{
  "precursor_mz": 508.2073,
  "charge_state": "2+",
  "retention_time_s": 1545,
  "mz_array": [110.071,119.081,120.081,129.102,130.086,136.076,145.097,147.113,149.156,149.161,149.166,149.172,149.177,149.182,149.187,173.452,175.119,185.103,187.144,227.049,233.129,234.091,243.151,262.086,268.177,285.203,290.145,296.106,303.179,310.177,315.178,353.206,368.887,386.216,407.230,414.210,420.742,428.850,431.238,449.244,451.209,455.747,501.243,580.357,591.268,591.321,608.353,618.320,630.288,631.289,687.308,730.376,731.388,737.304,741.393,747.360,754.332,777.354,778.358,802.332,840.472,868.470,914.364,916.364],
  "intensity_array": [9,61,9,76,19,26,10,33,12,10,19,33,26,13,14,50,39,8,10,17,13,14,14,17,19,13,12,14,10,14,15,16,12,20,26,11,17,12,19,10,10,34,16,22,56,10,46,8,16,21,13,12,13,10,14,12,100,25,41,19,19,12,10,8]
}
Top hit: TC[+57.0215]YC[+57.0215]QQR (secure)
Modified residues: carbamidomethylation on C2 and carbamidomethylation on C4; Theoretical neutral mass: 1014.4011 Da; Bond coverage: 6 of 6; From protein: Toxin-antitoxin system, toxin component, RelE family (HMPREF0397_1933, D5RFE8)
Annotated peaks: y5+ at 754.332; y4+ at 591.268; y1+ at 175.119; immonium Y at 136.076; y3+ at 431.238; b2+ at 262.086; a2+ at 234.091; y3-NH3+ at 414.210; y2+ at 303.179; y6+ at 914.364; y5-NH3+ at 737.304

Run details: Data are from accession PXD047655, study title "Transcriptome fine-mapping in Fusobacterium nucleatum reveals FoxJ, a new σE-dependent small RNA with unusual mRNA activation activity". The sample under study is from Fusobacterium nucleatum subsp. nucleatum ATCC 23726. Experimental condition: strain: ATCC 23726; material: cells; genome: NZ_CP028109.1. The proteins were cleaved with trypsin. The measurements used Orbitrap Fusion as the mass spectrometer and HCD for fragmentation.